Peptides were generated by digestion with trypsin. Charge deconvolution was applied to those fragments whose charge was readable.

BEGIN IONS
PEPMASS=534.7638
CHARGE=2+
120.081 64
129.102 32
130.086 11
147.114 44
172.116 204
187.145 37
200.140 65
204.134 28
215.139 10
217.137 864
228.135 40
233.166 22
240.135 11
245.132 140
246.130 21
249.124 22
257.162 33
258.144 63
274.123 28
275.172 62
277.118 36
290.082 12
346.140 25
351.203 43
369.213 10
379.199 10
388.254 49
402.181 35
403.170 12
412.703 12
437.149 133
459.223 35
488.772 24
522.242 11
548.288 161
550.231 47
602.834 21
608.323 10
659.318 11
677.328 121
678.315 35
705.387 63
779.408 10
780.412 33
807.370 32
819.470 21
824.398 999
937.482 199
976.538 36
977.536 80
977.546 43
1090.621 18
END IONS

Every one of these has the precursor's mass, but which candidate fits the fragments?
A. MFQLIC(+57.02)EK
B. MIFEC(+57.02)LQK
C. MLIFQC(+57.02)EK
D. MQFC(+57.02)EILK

Best fit: B
Count of matched b and y ions: 2 for A, 9 for B, 5 for C and 2 for D.

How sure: almost certain, 99%
Fragment matches: 120.081 is imm. F, 129.102 is y1-H2O+, 130.086 is y1-NH3+, 147.114 is y1+, 217.137 is a2+, 245.132 is b2+, 246.130 is C(+57.02)L-CO internal, 249.124 is FE-CO internal, 257.162 is y2-H2O+, 258.144 is y2-NH3+, 274.123 is C(+57.02)L internal, 275.172 is y2+, 277.118 is FE internal, 290.082 is EC(+57.02) internal, 388.254 is y3+, 402.181 is C(+57.02)LQ internal, 412.703 is y6++, 437.149 is FEC(+57.02) internal, 548.288 is y4+, 550.231 is IFEC(+57.02) internal, 659.318 is y5-H2O+, 677.328 is y5+, 807.370 is y6-NH3+, 824.398 is y6+, 937.482 is y7+